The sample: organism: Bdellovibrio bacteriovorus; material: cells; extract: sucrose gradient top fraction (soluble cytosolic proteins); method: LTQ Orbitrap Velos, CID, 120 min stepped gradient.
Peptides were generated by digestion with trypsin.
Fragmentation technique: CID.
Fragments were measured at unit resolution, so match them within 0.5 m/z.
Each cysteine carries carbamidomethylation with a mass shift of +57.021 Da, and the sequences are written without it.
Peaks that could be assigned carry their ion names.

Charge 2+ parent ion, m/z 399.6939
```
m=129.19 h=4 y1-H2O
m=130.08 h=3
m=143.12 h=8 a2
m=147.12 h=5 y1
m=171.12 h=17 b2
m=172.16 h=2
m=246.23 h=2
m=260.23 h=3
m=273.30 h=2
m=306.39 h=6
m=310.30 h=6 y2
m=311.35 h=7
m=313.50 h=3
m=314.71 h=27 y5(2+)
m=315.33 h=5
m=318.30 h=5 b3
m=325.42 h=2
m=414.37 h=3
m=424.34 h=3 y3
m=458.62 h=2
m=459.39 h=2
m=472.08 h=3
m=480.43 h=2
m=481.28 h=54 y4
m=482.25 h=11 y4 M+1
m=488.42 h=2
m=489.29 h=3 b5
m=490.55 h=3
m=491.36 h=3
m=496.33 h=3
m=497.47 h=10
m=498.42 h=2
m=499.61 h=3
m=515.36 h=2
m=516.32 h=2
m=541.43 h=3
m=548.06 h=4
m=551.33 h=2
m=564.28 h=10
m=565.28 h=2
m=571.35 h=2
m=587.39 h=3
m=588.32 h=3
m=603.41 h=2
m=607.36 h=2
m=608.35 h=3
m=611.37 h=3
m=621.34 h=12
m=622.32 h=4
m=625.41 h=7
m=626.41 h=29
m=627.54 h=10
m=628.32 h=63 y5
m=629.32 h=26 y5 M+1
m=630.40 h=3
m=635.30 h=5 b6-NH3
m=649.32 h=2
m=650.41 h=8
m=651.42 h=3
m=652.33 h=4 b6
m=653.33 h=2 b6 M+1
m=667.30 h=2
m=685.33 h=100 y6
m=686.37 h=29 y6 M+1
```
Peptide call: LGM[Oxidation]GNYK [99%]
PTMs: oxidation on M3 | Calculated monoisotopic mass: 797.3742 Da | Intensity explained: 65% | Source protein: Threonine--tRNA ligase (thrS, Q6MML0) | Observed mass: 797.373 Da